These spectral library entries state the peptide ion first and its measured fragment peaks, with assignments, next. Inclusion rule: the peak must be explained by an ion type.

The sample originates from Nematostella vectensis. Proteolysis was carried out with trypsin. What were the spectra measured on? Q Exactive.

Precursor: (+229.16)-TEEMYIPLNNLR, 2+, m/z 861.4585
112.087 65 immonium R-17
136.075 205 immonium Y
158.092 96 y1-17
175.118 559 y1
183.148 107 int(IP-28)
211.143 102 int(IP)
228.134 37 int(LN)
229.092 76 int(NN)
230.169 666 cleaved tag
271.175 69 y2-17
303.222 172 a1
325.185 175 int(PLN)
331.216 239 b1
342.175 60 int(LNN)
385.218 79 y3-17
402.244 50 y3
432.265 97 a2
439.228 143 int(PLNN)
460.259 256 b2
499.261 97 y4-17
516.288 47 y4
552.312 104 int(PLNNL)
561.306 117 a3
589.301 434 b3
692.348 89 a4
709.396 242 y6-17
720.340 548 b4
726.423 553 y6
839.508 135 y7
855.408 216 a5
883.403 999 b5
968.492 95 a6
996.487 666 b6
1002.569 188 y8
1133.609 282 y9
1206.626 49 b8
1262.652 243 y10
1391.693 213 y11
Est. probability: 99%

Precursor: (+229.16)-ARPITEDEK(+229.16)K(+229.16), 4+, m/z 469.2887
102.055 138 immonium E
112.087 76 immonium R-17
230.169 999 cleaved tag
301.206 141 b1
376.274 345 y1
429.312 60 a2
440.280 962 b2-17
457.307 544 b2
537.332 231 b3-17
650.416 168 b4-17
733.530 218 y2
751.465 69 b5-17
862.573 785 y3
869.537 101 a6
897.533 170 b6
977.599 519 y4
1012.559 88 b7
1088.629 120 y5-18
1106.641 473 y5
1141.600 142 b8
1207.688 975 y6
1320.774 79 y7
1417.824 270 y8
1498.854 62 b9
Est. probability: 99%

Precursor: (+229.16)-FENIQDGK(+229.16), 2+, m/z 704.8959
230.169 869 cleaved tag
244.092 28 int(EN)
349.242 153 a1
357.175 12 int(ENI)
376.274 94 y1
377.237 227 b1
433.296 999 y2
478.285 100 a2
506.280 279 b2
530.312 14 y3-18
548.322 178 y3
592.327 64 a3
620.322 392 b3
658.370 35 y4-18
676.380 245 y4
695.887 83 precursor-18^2
733.405 203 b4
789.463 109 y5
833.469 29 a5
861.463 148 b5
886.480 32 y6-17
903.507 158 y6
959.461 31 b6-17
976.490 496 b6
1014.540 27 y7-18
1032.548 146 y7
1033.511 41 b7
Est. probability: 99%

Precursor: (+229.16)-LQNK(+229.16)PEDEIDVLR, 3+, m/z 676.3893
102.055 28 immonium E
112.087 54 immonium R-17
158.092 81 y1-17
175.118 715 y1
185.165 32 int(VL-28)
213.159 31 int(VL)
230.169 589 cleaved tag
271.175 96 y2-17
288.202 44 y2
315.258 103 a1
343.253 182 b1
370.243 29 y3-17
387.270 644 y3
471.170 27 int(PEDE)
471.311 133 b2
502.297 44 y4
615.379 99 y5
699.279 36 int(PEDEID)
744.421 230 y6
859.450 73 y7
914.615 187 a4
942.610 334 b4
1085.543 307 y9
1168.703 104 b6
1283.731 427 b7
1384.778 44 a8
1412.771 280 b8
1442.797 48 y10
1497.867 26 a9
1525.857 81 b9
1556.841 70 y11
1640.882 999 b10
1667.876 91 y12-17
1684.899 99 y12
1711.955 32 a11
1739.952 143 b11
Est. probability: 99%

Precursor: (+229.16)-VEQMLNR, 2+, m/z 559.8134
101.071 44 immonium Q
104.053 316 immonium M
112.087 228 immonium R-17
157.108 37 y1-18
158.092 227 y1-17
175.118 999 y1
228.133 44 int(LN)
230.169 815 cleaved tag
240.097 43 int(EQ-18)
258.108 61 int(EQ)
272.134 250 y2-17
289.161 80 y2
301.242 287 a1
329.237 295 b1
371.137 65 int(EQM-18)
385.218 66 y3-17
389.147 49 int(EQM)
402.244 56 y3
430.285 55 a2
458.280 344 b2
533.284 63 y4
550.805 96 precursor-18^2
551.298 228 precursor-17^2
586.338 741 b3
644.318 55 y5-17
661.342 229 y5
689.383 139 a4
700.351 36 b4-17
717.378 724 b4
772.371 35 y6-18
790.384 305 y6
802.467 60 a5
830.462 237 b5
Est. probability: 99%